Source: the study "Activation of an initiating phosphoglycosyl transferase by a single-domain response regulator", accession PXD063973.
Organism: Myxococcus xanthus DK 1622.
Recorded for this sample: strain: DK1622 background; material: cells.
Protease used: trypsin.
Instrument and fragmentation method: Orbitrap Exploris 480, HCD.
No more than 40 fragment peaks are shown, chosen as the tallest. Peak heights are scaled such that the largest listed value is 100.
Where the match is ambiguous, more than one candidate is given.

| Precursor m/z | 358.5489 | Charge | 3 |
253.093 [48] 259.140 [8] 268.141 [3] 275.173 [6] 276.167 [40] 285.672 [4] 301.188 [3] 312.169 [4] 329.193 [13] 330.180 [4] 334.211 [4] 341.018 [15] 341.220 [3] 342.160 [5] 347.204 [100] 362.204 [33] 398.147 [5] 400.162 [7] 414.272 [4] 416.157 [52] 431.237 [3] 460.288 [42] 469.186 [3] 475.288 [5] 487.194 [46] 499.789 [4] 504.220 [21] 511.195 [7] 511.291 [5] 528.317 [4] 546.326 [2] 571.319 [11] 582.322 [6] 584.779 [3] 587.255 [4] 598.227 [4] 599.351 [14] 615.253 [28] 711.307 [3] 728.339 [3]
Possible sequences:
#1 KATLNAISAGK (0.90)
Mods: none
Chemical formula: C46H84N14O15
Cleavages seen: 6 of 10
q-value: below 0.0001
Taxon: Myxococcus xanthus
Residues the ladder does not order: K1-T3, A9-K11
Assignments:
253.093 [48](n/a) 259.140 [8](n/a) 268.141 [3](n/a) 275.173 [6](y3) 276.167 [40](n/a) 285.672 [4](n/a) 301.188 [3](b3) 312.169 [4](n/a) 329.193 [13](n/a) 330.180 [4](n/a) 334.211 [4](n/a) 341.018 [15](n/a) 341.220 [3](n/a) 342.160 [5](n/a) 347.204 [100](n/a) 362.204 [33](y4) 398.147 [5](n/a) 400.162 [7](n/a) 414.272 [4](b4) 416.157 [52](n/a) 431.237 [3](n/a) 460.288 [42](n/a) 469.186 [3](n/a) 475.288 [5](y5) 487.194 [46](n/a) 499.789 [4](n/a) 504.220 [21](n/a) 511.195 [7](n/a) 511.291 [5](b5-17) 528.317 [4](b5) 546.326 [2](y6) 571.319 [11](n/a) 582.322 [6](b6-17) 584.779 [3](n/a) 587.255 [4](n/a) 598.227 [4](n/a) 599.351 [14](b6) 615.253 [28](n/a) 711.307 [3](n/a) 728.339 [3](n/a)
Probably co-isolated: DHYAQLATR, 3+, precursor 358.85. Ions: 253.093: b2; 276.167: y2; 347.204: y3; 416.157: b3; 460.288: y4; 487.194: b4; 615.253: b5; 728.339: b6